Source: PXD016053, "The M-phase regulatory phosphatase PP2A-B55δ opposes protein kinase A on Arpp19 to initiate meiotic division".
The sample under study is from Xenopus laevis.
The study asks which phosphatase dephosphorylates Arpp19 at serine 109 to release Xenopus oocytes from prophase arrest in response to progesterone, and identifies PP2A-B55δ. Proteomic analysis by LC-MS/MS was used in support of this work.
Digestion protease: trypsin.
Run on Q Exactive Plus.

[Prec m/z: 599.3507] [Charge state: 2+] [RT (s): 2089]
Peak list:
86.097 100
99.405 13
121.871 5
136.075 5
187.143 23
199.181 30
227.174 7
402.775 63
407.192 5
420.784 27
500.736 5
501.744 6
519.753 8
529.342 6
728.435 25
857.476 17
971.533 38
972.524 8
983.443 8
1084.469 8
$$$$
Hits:
* IINEGAAILQR | 0.90
Elemental formula: C52H92N16O16 | Calculated monoisotopic mass: 1196.6877 Da | Bond coverage: 4 of 10 | Order not shown by the fragments: G5-A7, I8-R11
Labelled peaks: imm. L/I 86.097; y9 971.533; a2 199.181; y7 728.435; y8 857.476; b2 227.174; y4 529.342